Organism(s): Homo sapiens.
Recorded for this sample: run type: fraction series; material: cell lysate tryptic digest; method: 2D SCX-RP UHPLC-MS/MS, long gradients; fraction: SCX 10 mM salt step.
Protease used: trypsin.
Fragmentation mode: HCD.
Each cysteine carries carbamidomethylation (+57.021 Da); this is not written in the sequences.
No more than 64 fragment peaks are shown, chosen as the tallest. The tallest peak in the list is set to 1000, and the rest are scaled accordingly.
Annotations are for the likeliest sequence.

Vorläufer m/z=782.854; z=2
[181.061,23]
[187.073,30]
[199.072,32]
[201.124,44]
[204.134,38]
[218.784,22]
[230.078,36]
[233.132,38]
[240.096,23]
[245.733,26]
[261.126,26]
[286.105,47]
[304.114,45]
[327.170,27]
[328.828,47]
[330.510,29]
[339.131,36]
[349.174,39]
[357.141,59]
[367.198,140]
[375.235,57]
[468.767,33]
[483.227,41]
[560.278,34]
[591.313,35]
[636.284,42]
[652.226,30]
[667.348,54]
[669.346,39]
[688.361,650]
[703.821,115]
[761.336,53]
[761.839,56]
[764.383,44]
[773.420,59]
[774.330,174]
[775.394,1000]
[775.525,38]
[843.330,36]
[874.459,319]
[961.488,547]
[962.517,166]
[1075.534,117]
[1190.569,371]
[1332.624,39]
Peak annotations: 187.07 (int(AN[+0.9840])), 199.07 (b2-H2O), 201.12 (int(SL)), 230.08 (int(N[+0.9840]N)), 286.11 (b3-H2O), 304.11 (b3), 357.14 (b4-H2O), 375.24 (y3), 591.31 (y5), 688.36 (y6), 775.39 (y7), 874.46 (y8), 961.49 (y9), 1075.53 (y10), 1190.57 (y11)
Hits:
1) ESSAN[+0.9840]NSVSPSESLR, probability 0.95
Formula: C61H101N19O29 | Theoretical neutral mass: 1563.7013 Da | Explained intensity: 68% | Protein match: Transducin-like enhancer protein 3 (TLE3, Q04726) | Order not fixed by the main ion series: E1-S3, S11-E12, S13-R15